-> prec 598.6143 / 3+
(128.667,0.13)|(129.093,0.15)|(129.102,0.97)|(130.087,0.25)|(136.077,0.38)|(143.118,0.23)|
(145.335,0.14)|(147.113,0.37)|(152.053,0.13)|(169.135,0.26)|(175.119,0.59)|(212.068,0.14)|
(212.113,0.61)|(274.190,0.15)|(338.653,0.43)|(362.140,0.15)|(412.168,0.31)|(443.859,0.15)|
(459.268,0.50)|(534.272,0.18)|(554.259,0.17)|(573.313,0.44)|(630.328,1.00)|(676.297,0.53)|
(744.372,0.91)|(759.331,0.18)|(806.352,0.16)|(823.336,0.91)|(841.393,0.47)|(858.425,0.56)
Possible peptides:
* KGEM[Oxidation]VDM[Oxidation]INNGNGQVR (99%)
Matched intensity: 62%
Organism: Bacillus subtilis
Neutral mass: 1792.821 Da
Stretches of unproven order: K1-D6, G13-Q14
Explained peaks:
ion	m/z
y1	175.119
y2	274.190
b6 2+	338.653
int. M[Oxidation]VD	362.140
b7 2+	412.168
y4	459.268
y5	573.313
y6	630.328
b6	676.297
y7	744.372
b7-CH4SO	759.331
b7	823.336
y8-NH3	841.393
y8	858.425

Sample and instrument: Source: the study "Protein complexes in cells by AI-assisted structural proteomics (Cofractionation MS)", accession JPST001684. The material is from Bacillus subtilis subsp. subtilis str. 168. Conditions of this sample: strain: 168. Proteolytic enzyme: trypsin. Data were collected on Q Exactive.